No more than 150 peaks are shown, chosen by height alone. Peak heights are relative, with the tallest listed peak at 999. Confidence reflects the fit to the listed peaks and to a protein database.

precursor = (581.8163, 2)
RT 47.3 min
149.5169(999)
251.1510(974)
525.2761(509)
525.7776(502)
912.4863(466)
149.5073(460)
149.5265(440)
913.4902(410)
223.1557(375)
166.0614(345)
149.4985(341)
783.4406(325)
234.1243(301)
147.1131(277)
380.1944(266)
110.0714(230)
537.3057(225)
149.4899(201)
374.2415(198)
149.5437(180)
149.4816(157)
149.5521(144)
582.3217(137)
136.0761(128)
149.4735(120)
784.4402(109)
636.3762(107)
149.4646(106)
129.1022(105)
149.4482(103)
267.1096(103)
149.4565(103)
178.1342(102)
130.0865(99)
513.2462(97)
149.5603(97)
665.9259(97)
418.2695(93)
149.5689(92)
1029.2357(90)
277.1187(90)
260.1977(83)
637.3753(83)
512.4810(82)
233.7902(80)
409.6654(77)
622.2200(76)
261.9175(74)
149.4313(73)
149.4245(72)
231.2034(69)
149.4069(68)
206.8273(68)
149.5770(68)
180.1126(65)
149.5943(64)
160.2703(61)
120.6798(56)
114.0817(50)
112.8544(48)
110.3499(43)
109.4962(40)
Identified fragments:
147.1131,y1
260.1977,y2
374.2415,y3
537.3057,y4
636.3762,y5
783.4406,y6
912.4863,y7
525.2761,y8^2+
251.1510,b2
380.1944,b3
129.1022,y1-H2O
130.0865,y1-NH3
223.1557,a2
267.1096,int(HE)
277.1187,int(EF)
513.2462,int(HEFV)
110.0714,immonium H
136.0761,immonium Y
525.7776,y8^2+ isotope
637.3753,y5 isotope
784.4402,y6 isotope
913.4902,y7 isotope
Ranked matches: {"LHEFVYNLK": 0.99}
PTMs: none
Calculated monoisotopic mass: 1161.6182 Da
Precursor error: -0.2 ppm
Intensity explained: 49%
Protein match: Structural maintenance of chromosomes protein (PBANKA_1108700, A0A509ALR5)
Species: Plasmodium berghei
Residues whose order the peaks leave open: none

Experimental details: The sample comes from Plasmodium berghei ANKA. Recorded for this sample: strain: ANKA. Proteolysis was carried out with trypsin. Mass spectrometer used: Orbitrap Fusion Lumos.